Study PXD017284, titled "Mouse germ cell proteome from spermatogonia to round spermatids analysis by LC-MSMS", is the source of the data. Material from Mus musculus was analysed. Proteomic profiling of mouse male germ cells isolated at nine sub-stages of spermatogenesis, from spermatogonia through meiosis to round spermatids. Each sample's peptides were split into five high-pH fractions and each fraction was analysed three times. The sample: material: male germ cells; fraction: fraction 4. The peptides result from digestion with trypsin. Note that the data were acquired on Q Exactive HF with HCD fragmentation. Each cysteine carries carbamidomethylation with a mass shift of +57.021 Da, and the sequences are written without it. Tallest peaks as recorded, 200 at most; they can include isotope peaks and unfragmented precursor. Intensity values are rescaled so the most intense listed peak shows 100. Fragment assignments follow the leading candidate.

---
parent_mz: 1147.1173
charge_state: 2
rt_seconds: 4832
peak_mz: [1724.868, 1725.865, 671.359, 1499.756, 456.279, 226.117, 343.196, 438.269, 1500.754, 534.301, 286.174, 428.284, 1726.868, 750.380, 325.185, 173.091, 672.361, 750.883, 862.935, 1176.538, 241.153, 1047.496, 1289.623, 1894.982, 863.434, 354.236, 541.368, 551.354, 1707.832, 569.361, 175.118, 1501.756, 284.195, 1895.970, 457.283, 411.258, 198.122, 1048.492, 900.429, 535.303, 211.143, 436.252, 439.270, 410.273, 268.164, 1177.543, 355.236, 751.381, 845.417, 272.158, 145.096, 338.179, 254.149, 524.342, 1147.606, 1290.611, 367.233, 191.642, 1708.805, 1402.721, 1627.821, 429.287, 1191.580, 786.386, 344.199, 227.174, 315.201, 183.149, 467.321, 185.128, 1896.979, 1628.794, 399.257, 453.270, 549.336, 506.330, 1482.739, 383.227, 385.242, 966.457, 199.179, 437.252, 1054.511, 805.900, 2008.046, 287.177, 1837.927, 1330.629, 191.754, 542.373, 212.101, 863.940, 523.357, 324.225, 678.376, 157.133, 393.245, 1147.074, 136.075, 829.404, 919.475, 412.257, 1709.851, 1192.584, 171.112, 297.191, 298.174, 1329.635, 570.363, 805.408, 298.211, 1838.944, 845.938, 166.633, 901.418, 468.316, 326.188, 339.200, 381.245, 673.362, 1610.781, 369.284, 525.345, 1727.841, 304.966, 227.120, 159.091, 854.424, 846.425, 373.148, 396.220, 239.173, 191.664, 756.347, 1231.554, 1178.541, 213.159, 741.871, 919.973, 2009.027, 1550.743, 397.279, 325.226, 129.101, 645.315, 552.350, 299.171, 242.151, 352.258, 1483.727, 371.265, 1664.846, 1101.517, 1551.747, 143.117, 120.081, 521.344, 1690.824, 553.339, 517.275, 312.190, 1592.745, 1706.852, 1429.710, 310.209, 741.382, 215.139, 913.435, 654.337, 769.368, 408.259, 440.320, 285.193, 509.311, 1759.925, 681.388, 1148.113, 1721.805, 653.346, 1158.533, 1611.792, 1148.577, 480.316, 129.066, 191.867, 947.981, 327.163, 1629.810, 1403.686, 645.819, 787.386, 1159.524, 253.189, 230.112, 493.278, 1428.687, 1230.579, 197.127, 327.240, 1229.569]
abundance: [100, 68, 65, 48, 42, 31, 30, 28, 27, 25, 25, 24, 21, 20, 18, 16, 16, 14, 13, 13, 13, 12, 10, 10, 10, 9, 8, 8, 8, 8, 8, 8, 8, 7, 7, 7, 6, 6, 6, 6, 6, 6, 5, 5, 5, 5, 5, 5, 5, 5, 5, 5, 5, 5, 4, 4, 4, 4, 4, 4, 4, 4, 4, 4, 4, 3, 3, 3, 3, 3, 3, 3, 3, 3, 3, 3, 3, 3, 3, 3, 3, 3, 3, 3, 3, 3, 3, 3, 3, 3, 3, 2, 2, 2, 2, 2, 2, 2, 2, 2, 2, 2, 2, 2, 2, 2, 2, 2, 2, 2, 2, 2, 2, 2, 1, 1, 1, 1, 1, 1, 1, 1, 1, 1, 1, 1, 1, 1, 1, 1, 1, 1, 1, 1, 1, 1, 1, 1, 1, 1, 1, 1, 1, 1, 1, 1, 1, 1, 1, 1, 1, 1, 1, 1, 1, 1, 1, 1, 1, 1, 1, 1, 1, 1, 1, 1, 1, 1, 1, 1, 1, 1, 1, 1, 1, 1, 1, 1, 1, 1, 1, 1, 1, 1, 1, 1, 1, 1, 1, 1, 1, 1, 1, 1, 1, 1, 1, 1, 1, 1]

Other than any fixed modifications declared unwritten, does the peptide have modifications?
None.

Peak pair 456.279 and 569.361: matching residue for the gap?
With a residue mass of 113.084, leucine or isoleucine (L/I) matches the gap of 113.082.

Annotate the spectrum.
175.12: y1 | 338.18: y2 | 534.30: y4 | 671.36: y5 | 786.39: y6 | 900.43: y7 | 1047.50: y8 | 1176.54: y9 | 1289.62: y10 | 645.32: y10(2+) | 1499.76: y12 | 750.38: y12(2+) | 1627.82: y13 | 1724.87: y14 | 862.94: y14(2+) | 919.48: y15(2+) | 1894.98: y16 | 947.98: y16(2+) | 2008.05: y17 | 173.09: b2 | 286.17: b3 | 399.26: b4 | 456.28: b5 | 569.36: b6 | 1759.93: b16 | 517.28: y4-17 | 654.34: y5-17 | 1158.53: y9-18 | 1482.74: y12-17 | 741.38: y12-18(2+) | 741.87: y12-17(2+) | 1610.78: y13-17 | 805.41: y13-18(2+) | 805.90: y13-17(2+) | 1706.85: y14-18 | 1707.83: y14-17 | 854.42: y14-17(2+) | 268.16: b3-18 | 381.25: b4-18 | 438.27: b5-18 | 551.35: b6-18 | 145.10: a2 | 371.27: a4 | 428.28: a5 | 541.37: a6 | 143.12: internal LG-28 | 157.13: internal AI-28 | 171.11: internal LG | 183.15: internal LP-28 | 185.13: internal AI | 197.13: internal PV | 198.12: internal PQ-28 | 199.18: internal IL-28 | 211.14: internal LP | 226.12: internal PQ | 227.17: internal IL | 284.20: internal ILG | 298.21: internal AIL | 324.23: internal PLL | 339.20: internal LPQ | 396.22: internal GLPQ | 397.28: internal ILGL | 436.25: internal LPQP | 453.27: internal PLLE | 549.34: internal PQPLL | 678.38: internal PQPLLE | 120.08: imm(F) | 136.08: imm(Y) | 227.12: internal PQ iso1 | 287.18: b3 iso1 | 325.23: internal PLL iso1 | 429.29: a5 iso1 | 437.25: internal LPQP iso1 | 439.27: b5-18 iso1 | 457.28: b5 iso1 | 535.30: y4 iso1 | 542.37: a6 iso1 | 570.36: b6 iso1 | 645.82: y10(2+) iso1 | 672.36: y5 iso1 | 673.36: y5 iso2 | 750.88: y12(2+) iso1 | 751.38: y12(2+) iso2 | 787.39: y6 iso1 | 863.43: y14(2+) iso1 | 863.94: y14(2+) iso2 | 919.97: y15(2+) iso1 | 1048.49: y8 iso1 | 1177.54: y9 iso1 | 1178.54: y9 iso2 | 1500.75: y12 iso1 | 1501.76: y12 iso2 | 1611.79: y13-17 iso1 | 1725.87: y14 iso1 | 1726.87: y14 iso2 | 1895.97: y16 iso1 | 1896.98: y16 iso2

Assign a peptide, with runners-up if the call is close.
#1 TAILGLPQPLLEFNDHPVYR (0.99)

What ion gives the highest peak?
The ion y14 accounts for m/z 1724.868: the last 14 residues (PQPLLEFNDHPVYR), charge 1+.

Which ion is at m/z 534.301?
You are looking at y4 at m/z 534.301, which corresponds to the last 4 residues (PVYR), charge 1+.

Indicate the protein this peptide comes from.
Exportin-5 (Xpo5, Q924C1), residues 811 to 830.